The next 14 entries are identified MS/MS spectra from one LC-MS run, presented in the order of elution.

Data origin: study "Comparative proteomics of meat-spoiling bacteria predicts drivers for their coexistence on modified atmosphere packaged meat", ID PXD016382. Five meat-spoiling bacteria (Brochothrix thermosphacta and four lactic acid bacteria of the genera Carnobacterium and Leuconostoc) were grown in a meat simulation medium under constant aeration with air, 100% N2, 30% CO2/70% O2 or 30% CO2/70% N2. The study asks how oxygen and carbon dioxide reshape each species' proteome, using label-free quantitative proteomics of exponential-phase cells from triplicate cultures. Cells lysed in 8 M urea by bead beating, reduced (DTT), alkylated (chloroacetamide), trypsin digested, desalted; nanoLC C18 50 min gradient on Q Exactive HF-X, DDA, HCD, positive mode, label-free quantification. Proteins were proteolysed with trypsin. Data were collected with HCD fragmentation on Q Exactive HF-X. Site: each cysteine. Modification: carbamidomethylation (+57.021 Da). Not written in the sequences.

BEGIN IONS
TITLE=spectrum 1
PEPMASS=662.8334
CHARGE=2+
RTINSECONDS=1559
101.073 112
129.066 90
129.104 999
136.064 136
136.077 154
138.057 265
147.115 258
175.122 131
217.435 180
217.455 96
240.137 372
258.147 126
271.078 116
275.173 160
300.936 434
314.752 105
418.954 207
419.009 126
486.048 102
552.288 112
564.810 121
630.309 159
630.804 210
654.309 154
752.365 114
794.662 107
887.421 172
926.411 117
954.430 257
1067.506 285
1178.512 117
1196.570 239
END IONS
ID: KELSDAENYQK [99%]
PTMs: none | Bonds covered: 8 of 10
Peak annotations: 101.073 Imm-Q, 129.104 y1-H2O+, 136.077 Imm-Y, 147.115 y1+, 240.137 b2-H2O+, 258.147 b2+, 275.173 y2+, 552.288 y4+, 654.309 p-NH3++, 752.365 y6+, 887.421 b8+, 954.430 y8+, 1067.506 y9+, 1178.512 b10+, 1196.570 y10+

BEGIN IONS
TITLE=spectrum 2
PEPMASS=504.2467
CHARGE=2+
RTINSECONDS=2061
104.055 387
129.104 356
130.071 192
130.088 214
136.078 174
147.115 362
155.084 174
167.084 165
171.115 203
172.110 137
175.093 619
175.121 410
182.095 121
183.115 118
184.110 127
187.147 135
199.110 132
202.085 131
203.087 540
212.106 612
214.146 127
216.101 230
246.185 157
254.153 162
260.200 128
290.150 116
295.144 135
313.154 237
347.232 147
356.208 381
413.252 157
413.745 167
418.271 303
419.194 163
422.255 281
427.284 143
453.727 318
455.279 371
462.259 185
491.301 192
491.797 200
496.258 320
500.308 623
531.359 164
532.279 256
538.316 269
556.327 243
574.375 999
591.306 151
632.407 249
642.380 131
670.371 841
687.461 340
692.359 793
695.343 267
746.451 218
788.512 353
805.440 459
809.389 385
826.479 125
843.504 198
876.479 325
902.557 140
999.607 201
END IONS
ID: TPNYLEDR [90%]
PTMs: none | Bonds covered: 7 of 7
Peak annotations: 136.078 Imm-Y, 171.115 a2+, 175.121 y1+, 199.110 b2+, 290.150 y2+, 295.144 b3-H2O+, 313.154 b3+, 419.194 y3+, 453.727 y7++, 532.279 y4+, 695.343 y5+, 809.389 y6+
Probably co-isolated: RQAVTNPNTIASIK, 3+, precursor 504.96. Ions: 147.115 y1+, 260.200 y2+, 347.232 y3+, 356.208 b3+, 418.271 y4+, 455.279 b4+, 531.359 y5+, 556.327 b5+, 632.407 y6+, 670.371 b6+, 746.451 y7+, 843.504 y8+

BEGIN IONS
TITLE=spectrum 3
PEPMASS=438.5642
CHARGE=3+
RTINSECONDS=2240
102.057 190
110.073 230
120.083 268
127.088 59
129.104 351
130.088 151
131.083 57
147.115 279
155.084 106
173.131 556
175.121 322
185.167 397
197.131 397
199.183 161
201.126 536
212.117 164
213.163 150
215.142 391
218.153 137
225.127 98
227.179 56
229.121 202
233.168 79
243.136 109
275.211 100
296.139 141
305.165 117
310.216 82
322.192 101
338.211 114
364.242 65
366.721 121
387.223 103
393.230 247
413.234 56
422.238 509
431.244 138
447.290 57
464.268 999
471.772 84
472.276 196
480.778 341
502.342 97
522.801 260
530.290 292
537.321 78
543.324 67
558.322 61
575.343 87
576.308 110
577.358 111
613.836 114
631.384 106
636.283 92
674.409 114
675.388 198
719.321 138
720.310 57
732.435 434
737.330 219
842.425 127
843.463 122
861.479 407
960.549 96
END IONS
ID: GTHPENTLAAFR [99%]
PTMs: none | Bonds covered: 7 of 11
Peak annotations: 102.057 Imm-E, 110.073 Imm-H, 120.083 Imm-F, 131.083 a2+, 175.121 y1+, 296.139 b3+, 305.165 y2-NH3+, 322.192 y2+, 393.230 y3+, 464.268 y4+, 577.358 y5+, 636.283 b6+, 719.321 b7-H2O+, 720.310 b7-NH3+, 737.330 b7+
Probably co-isolated: ELIVETENLKK, 3+, precursor 439.26. Ions: 147.115 y1+, 243.136 b2+, 275.211 y2+, 502.342 y4+, 631.384 y5+, 732.435 y6+, 861.479 y7+, 960.549 y8+

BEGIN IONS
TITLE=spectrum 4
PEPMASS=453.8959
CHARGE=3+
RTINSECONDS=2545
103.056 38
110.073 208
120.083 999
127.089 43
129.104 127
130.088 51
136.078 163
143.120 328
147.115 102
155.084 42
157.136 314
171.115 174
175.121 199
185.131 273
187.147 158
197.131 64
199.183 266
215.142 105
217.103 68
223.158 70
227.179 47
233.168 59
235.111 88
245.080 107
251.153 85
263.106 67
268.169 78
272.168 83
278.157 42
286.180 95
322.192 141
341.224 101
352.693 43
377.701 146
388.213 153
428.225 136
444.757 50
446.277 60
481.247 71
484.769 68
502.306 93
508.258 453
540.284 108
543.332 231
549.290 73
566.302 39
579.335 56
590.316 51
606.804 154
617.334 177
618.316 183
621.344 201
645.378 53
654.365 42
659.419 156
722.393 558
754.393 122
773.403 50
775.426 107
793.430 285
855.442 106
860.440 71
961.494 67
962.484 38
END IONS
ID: FDELTHDLVDR [99%]
PTMs: none | Bonds covered: 8 of 10
Peak annotations: 110.073 Imm-H, 120.083 Imm-F, 175.121 y1+, 235.111 a2+, 263.106 b2+, 377.701 y6++, 428.225 y7++, 481.247 internal ELTH, 484.769 y8++, 502.306 y4+, 540.284 y9-H2O++, 549.290 y9++, 606.804 y10++, 617.334 y5+, 754.393 y6+, 855.442 y7+

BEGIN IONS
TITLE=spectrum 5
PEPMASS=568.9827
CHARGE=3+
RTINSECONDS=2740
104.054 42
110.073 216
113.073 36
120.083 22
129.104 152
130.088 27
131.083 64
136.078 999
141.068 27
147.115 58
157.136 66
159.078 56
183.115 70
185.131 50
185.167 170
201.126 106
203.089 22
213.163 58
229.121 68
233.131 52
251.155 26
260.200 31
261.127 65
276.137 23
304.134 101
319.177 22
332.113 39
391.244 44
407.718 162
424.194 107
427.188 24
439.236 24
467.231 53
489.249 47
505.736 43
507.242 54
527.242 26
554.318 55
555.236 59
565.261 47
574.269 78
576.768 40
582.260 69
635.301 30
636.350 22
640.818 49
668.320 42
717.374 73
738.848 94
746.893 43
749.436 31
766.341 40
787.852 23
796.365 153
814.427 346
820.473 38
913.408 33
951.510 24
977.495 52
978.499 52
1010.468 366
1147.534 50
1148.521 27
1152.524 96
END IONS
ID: VILVKPQTFMNDSGR [90%]
PTMs: none | Bonds covered: 4 of 14
Peak annotations: 104.054 Imm-M, 120.083 Imm-F, 185.167 a2+, 213.163 b2+, 319.177 y3+, 576.768 y10++, 640.818 y11++, 746.893 y13++, 1152.524 y10+
Probably co-isolated: GTYPYYMLK, 2+, precursor 568.29. Ions: 147.115 y1+, 159.078 b2+, 260.200 y2+, 391.244 y3+, 582.260 b5+, 717.374 y5+, 814.427 y6+, 977.495 y7+

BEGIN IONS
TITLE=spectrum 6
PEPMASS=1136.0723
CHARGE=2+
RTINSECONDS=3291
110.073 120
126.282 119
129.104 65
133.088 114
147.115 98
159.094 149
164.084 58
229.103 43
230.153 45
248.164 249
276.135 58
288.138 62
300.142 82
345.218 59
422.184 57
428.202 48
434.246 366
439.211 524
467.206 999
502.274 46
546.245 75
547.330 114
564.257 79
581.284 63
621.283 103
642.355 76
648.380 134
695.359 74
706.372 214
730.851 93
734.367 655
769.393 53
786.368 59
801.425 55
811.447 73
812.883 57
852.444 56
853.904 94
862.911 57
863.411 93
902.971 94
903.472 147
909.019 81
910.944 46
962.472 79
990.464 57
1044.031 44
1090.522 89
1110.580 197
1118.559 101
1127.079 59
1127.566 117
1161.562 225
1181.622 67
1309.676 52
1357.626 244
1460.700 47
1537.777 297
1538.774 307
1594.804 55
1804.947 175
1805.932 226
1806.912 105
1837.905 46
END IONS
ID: ANSGHPGLPMGAAPMAYTLWTK [99%]
PTMs: none | Bonds covered: 13 of 21
Peak annotations: 110.073 Imm-H, 129.104 y1-H2O+, 147.115 y1+, 159.094 Imm-W, 229.103 internal PM, 230.153 y2-H2O+, 248.164 y2+, 288.138 internal WT, 300.142 internal APM, 428.202 internal PMGAA, 434.246 y3+, 439.211 a5+, 467.206 b5+, 546.245 b6-H2O+, 547.330 y4+, 564.257 b6+, 581.284 b13++, 621.283 b7+, 648.380 y5+, 706.372 a8+, 730.851 b16++, 734.367 b8+, 769.393 y14++, 811.447 y6+, 853.904 b18-H2O++, 862.911 b18++, 863.411 b18++ M+1, 902.971 y17++, 903.472 y17++ M+1, 910.944 b19-NH3++, 962.472 b10+, 1090.522 b12+, 1110.580 y9+, 1127.566 p-NH3++, 1161.562 b13+, 1181.622 y10+, 1309.676 y12+, 1460.700 b16+, 1537.777 y14+, 1538.774 y14+ M+1, 1804.947 y17+, 1837.905 b19+
Probably co-isolated: LTWTLADIPENGSETPAEPTK, 2+, precursor 1135.58. Ions: 345.218 y3+, 502.274 b4+, 642.355 y6+, 801.425 b7+

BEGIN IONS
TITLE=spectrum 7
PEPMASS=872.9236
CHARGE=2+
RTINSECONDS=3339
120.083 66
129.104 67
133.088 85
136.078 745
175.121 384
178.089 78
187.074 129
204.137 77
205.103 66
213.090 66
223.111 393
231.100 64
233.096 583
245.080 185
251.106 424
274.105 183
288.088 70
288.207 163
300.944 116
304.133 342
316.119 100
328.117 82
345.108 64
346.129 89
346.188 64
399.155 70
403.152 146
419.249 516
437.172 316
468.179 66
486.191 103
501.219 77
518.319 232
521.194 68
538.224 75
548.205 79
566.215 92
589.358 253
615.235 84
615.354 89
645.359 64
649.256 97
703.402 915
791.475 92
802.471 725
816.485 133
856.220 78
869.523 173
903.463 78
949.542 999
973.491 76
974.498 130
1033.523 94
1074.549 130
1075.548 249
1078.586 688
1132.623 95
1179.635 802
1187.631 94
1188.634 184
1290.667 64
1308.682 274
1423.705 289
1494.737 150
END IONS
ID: YSADETEFVNAVMIR [99%]
PTMs: none | Bonds covered: 13 of 14
Peak annotations: 120.083 Imm-F, 136.078 Imm-Y, 175.121 y1+, 187.074 internal AD, 213.090 internal ET-H2O, 223.111 a2+, 231.100 internal ET, 233.096 b2-H2O+, 245.080 internal DE, 251.106 b2+, 274.105 internal SAD, 288.207 y2+, 304.133 b3-H2O+, 316.119 internal ADE, 328.117 internal DET-H2O, 346.129 internal DET, 403.152 internal SADE, 419.249 y3+, 437.172 b4+, 518.319 y4+, 538.224 a5+, 548.205 b5-H2O+, 566.215 b5+, 589.358 y5+, 649.256 b6-H2O+, 703.402 y6+, 802.471 y7+, 949.542 y8+, 1078.586 y9+, 1179.635 y10+, 1290.667 y11-H2O+, 1308.682 y11+, 1423.705 y12+, 1494.737 y13+

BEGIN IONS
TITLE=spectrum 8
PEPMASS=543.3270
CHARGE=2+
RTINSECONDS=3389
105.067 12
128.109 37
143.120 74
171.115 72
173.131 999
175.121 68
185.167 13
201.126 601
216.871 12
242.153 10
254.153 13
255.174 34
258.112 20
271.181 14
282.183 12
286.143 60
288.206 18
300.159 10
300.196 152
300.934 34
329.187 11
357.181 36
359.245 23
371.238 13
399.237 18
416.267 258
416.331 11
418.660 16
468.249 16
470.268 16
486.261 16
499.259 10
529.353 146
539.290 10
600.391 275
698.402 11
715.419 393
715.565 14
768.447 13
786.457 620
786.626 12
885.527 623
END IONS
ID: SIVADALGALR [99%]
PTMs: none | Bonds covered: 9 of 10
Peak annotations: 143.120 internal VA-CO, 171.115 internal VA, 173.131 a2+, 175.121 y1+, 201.126 b2+, 242.153 internal ALG, 258.112 internal ADA, 271.181 y2-NH3+, 282.183 b3-H2O+, 286.143 internal VAD, 288.206 y2+, 300.159 internal DAL, 300.196 b3+, 357.181 internal VADA, 359.245 y3+, 371.238 b4+, 399.237 y4-NH3+, 416.267 y4+, 468.249 b5-H2O+, 486.261 b5+, 529.353 y5+, 539.290 b6-H2O+, 600.391 y6+, 715.419 y7+, 768.447 y8-H2O+, 786.457 y8+, 885.527 y9+

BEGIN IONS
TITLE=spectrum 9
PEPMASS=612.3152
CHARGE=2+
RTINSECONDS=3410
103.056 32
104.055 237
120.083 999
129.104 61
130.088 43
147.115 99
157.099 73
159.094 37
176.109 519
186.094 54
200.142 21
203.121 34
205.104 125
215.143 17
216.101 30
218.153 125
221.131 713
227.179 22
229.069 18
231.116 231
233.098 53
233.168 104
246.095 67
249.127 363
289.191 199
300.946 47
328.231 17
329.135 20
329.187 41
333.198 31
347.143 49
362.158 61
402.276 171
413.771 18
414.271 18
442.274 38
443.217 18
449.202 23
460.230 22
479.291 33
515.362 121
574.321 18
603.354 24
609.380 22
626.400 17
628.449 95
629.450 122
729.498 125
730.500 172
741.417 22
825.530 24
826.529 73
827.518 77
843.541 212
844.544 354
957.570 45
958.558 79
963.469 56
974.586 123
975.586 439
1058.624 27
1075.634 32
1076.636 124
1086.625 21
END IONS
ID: FIDTVWEWK [85%]
PTMs: none | Bonds covered: 3 of 8
Peak annotations: 120.083 Imm-F, 130.088 y1-NH3+, 147.115 y1+, 159.094 Imm-W, 233.168 a2+, 333.198 y2+, 963.469 y7+

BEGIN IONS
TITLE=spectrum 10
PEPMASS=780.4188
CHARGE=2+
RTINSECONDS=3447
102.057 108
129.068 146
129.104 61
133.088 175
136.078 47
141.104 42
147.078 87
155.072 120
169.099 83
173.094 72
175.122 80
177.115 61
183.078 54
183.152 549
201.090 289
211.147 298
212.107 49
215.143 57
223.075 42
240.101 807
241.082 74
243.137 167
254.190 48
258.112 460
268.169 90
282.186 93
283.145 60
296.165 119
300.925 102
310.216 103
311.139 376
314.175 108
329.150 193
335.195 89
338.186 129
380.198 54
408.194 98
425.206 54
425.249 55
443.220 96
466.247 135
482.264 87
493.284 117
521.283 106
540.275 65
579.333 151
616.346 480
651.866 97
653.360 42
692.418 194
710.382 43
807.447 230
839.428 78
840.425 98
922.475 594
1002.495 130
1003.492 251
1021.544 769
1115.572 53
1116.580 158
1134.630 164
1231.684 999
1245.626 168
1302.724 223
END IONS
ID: EQAPIVDDILQYR [99%]
PTMs: none | Bonds covered: 11 of 12
Peak annotations: 102.057 a1+, 136.078 Imm-Y, 141.104 internal AP-CO, 169.099 internal AP, 175.122 y1+, 183.152 internal PI-CO, 211.147 internal PI, 240.101 b2-H2O+, 241.082 b2-NH3+, 258.112 b2+, 282.186 internal API, 310.216 internal PIV, 311.139 b3-H2O+, 329.150 b3+, 338.186 y2+, 408.194 b4-H2O+, 466.247 y3+, 521.283 b5-H2O+, 540.275 internal PIVDD, 579.333 y4+, 616.346 y10++, 651.866 y11++, 653.360 internal PIVDDI, 692.418 y5+, 807.447 y6+, 922.475 y7+, 1021.544 y8+, 1134.630 y9+, 1231.684 y10+, 1302.724 y11+
Probably co-isolated: EAIELYEEVFSTK, 2+, precursor 779.40. Ions: 201.090 b2+, 314.175 b3+, 335.195 y3+, 443.220 b4+, 482.264 y4+, 710.382 y6+, 839.428 y7+, 1002.495 y8+, 1115.572 y9+

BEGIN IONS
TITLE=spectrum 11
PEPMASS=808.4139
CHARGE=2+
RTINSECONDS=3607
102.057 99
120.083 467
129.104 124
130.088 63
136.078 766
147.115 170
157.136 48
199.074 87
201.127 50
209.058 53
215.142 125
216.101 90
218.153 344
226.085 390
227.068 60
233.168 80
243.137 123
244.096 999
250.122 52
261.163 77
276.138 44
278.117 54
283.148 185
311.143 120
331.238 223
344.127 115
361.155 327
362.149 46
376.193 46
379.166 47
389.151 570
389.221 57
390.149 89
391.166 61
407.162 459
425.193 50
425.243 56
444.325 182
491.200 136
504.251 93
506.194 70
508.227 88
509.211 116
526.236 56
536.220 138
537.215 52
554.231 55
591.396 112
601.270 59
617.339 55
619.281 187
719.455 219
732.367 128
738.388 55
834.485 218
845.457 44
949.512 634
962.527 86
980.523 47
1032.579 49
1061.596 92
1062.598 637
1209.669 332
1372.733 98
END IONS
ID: ENYFLDDGAFLIAK [99%]
PTMs: none | Bonds covered: 11 of 13
Peak annotations: 102.057 a1+, 120.083 Imm-F, 129.104 y1-H2O+, 130.088 y1-NH3+, 136.078 Imm-Y, 147.115 y1+, 201.127 y2-NH3+, 216.101 a2+, 218.153 y2+, 226.085 b2-H2O+, 227.068 b2-NH3+, 233.168 internal FL-CO, 244.096 b2+, 250.122 internal NY-CO, 261.163 internal FL, 276.138 internal GAF, 278.117 internal NY, 283.148 internal YF-CO, 311.143 internal YF, 331.238 y3+, 376.193 internal FLD, 379.166 a3+, 389.151 b3-H2O+, 389.221 internal GAFL, 391.166 internal DGAF, 407.162 b3+, 444.325 y4+, 526.236 a4+, 536.220 b4-H2O+, 554.231 b4+, 591.396 y5+, 719.455 y7+, 834.485 y8+, 949.512 y9+, 1062.598 y10+, 1209.669 y11+, 1372.733 y12+

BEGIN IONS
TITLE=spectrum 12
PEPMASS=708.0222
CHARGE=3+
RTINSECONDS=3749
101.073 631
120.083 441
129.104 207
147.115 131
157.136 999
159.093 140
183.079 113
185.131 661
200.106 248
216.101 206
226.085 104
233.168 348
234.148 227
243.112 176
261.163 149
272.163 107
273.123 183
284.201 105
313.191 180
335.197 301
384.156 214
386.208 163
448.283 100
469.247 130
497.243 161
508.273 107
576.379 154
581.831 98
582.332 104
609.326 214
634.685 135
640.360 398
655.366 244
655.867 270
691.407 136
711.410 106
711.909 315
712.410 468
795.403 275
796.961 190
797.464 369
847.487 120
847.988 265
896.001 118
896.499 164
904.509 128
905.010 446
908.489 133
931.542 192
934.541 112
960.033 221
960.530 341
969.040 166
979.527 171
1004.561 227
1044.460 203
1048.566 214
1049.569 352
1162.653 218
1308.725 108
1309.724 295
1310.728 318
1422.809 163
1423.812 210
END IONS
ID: KLEDNDEEAVALWTWFR [90%]
PTMs: none | Bonds covered: 6 of 16
Peak annotations: 120.083 Imm-F, 159.093 Imm-W, 508.273 y3+, 609.326 y4+, 795.403 y5+, 908.489 y6+, 979.527 y7+, 1044.460 b9+
Probably co-isolated: LAQNTGIIFIDEIDKITSK, 3+, precursor 707.07. Ions: 147.115 y1+, 185.131 b2+, 234.148 y2+, 313.191 b3+, 335.197 y3+, 448.283 y4+, 576.379 y5+, 691.407 y6+, 1048.566 y9+, 1308.725 y11+

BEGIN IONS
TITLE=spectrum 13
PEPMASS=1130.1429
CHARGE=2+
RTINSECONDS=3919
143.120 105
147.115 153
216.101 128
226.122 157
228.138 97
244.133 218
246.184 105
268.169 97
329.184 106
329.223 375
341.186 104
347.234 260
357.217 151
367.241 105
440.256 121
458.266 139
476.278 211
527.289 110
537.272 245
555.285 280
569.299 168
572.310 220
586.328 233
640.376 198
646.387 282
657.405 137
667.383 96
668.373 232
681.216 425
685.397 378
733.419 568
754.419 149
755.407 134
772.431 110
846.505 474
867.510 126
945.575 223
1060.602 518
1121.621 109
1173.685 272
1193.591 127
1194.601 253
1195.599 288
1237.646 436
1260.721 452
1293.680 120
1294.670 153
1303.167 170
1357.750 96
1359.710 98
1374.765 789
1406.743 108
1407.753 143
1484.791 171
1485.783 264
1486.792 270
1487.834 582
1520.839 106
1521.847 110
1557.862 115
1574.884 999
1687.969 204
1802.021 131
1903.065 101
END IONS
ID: VSGITNLSLNSIDVLSGLETVK [99%]
PTMs: none | Bonds covered: 18 of 21
Peak annotations: 147.115 y1+, 216.101 internal TN, 226.122 b3-H2O+, 228.138 internal NL, 244.133 b3+, 246.184 y2+, 329.184 internal ITN, 329.223 y3-H2O+, 347.234 y3+, 357.217 b4+, 440.256 b5-H2O+, 458.266 b5+, 476.278 y4+, 555.285 b6-NH3+, 572.310 b6+, 646.387 y6+, 657.405 a7+, 667.383 b7-H2O+, 668.373 b7-NH3+, 685.397 b7+, 733.419 y7+, 754.419 b8-H2O+, 755.407 b8-NH3+, 772.431 b8+, 846.505 y8+, 867.510 b9-H2O+, 945.575 y9+, 1060.602 y10+, 1121.621 p-NH3++, 1173.685 y11+, 1260.721 y12+, 1357.750 y13-NH3+, 1374.765 y13+, 1557.862 y15-NH3+, 1574.884 y15+, 1687.969 y16+, 1802.021 y17+, 1903.065 y18+

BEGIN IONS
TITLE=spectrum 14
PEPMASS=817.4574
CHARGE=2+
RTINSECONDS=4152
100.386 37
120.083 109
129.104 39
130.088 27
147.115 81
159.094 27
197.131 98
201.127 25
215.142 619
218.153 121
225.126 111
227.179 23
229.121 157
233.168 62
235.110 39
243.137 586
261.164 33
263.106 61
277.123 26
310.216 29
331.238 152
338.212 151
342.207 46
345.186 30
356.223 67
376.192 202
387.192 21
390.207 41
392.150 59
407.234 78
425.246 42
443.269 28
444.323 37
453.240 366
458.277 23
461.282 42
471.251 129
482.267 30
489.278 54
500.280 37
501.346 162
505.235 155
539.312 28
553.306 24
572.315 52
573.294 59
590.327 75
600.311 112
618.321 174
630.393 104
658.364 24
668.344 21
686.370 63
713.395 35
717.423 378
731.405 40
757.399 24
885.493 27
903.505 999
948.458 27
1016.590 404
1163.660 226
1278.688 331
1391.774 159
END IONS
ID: ELLDFIWSEGLLAK [99%]
PTMs: none | Bonds covered: 12 of 13
Peak annotations: 120.083 Imm-F, 129.104 y1-H2O+, 130.088 y1-NH3+, 147.115 y1+, 159.094 Imm-W, 201.127 y2-NH3+, 215.142 a2+, 218.153 y2+, 225.126 b2-H2O+, 227.179 internal LL, 229.121 internal LD, 233.168 internal FI-CO, 235.110 internal DF-CO, 243.137 b2+, 261.164 internal FI, 263.106 internal DF, 331.238 y3+, 338.212 b3-H2O+, 342.207 internal LLD, 356.223 b3+, 376.192 internal LDF, 387.192 internal SEGL, 444.323 y4+, 453.240 b4-H2O+, 471.251 b4+, 489.278 internal LLDF, 500.280 y9-NH3++, 501.346 y5+, 590.327 a5+, 600.311 b5-H2O+, 618.321 b5+, 630.393 y6+, 713.395 b6-H2O+, 717.423 y7+, 731.405 b6+, 885.493 y8-H2O+, 903.505 y8+, 1016.590 y9+, 1163.660 y10+, 1278.688 y11+, 1391.774 y12+